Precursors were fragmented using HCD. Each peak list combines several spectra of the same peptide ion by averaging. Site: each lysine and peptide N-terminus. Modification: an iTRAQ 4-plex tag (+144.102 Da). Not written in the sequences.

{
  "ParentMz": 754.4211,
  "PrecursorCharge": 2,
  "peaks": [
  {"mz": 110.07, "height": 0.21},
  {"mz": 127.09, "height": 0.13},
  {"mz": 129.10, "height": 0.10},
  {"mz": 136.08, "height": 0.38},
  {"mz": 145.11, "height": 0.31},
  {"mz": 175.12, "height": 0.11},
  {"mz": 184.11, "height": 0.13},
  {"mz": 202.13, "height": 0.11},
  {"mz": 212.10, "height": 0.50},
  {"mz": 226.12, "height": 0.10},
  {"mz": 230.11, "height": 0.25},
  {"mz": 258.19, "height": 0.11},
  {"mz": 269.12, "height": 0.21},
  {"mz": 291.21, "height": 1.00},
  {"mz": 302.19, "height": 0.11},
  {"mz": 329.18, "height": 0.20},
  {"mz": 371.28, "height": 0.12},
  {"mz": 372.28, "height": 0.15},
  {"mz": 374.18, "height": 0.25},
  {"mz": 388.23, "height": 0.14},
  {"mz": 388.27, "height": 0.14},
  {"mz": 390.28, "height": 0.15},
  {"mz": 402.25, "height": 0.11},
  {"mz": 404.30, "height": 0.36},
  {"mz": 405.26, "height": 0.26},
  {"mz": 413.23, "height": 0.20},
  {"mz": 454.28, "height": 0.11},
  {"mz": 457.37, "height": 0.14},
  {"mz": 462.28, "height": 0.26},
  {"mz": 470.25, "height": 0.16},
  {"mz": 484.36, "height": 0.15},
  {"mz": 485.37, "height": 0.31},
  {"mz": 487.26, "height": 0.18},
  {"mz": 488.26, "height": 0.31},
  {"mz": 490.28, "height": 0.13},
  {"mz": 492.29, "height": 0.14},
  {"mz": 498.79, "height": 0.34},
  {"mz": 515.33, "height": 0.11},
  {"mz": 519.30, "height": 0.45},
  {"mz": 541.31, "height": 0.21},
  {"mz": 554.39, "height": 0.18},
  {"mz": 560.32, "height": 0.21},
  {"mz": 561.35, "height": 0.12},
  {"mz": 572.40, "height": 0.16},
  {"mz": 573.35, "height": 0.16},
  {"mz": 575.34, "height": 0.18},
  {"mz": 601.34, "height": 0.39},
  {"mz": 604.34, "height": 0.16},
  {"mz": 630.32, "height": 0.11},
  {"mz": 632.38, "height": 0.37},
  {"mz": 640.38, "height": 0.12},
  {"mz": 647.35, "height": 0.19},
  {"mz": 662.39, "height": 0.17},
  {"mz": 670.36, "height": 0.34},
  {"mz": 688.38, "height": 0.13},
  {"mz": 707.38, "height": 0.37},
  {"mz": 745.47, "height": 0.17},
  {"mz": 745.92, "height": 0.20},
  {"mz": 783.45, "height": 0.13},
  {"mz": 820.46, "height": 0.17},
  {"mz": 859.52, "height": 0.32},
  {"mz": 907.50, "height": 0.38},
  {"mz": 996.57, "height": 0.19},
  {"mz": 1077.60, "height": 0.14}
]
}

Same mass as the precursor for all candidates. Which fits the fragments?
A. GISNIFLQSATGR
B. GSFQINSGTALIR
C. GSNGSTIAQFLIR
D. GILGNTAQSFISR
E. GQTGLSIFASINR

Option: E; peptide: GQTGLSIFASINR.

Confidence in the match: 99%
Annotation: 601.34 -> b(5), 907.50 -> y(8), 707.38 -> y(6), 670.36 -> b(6)-H2O, 488.26 -> b(4), 145.11 -> cleaved tag, 560.32 -> y(5), 745.92 -> precursor-NH3²⁺, 413.23 -> b(3)-H2O, 820.46 -> y(7), 470.25 -> b(4)-H2O, 573.35 -> a(5), 1077.60 -> y(10), 783.45 -> b(7)-H2O, 688.38 -> b(6), 302.19 -> a(2), 175.12 -> y(1), 202.13 -> b(1), 402.25 -> y(3)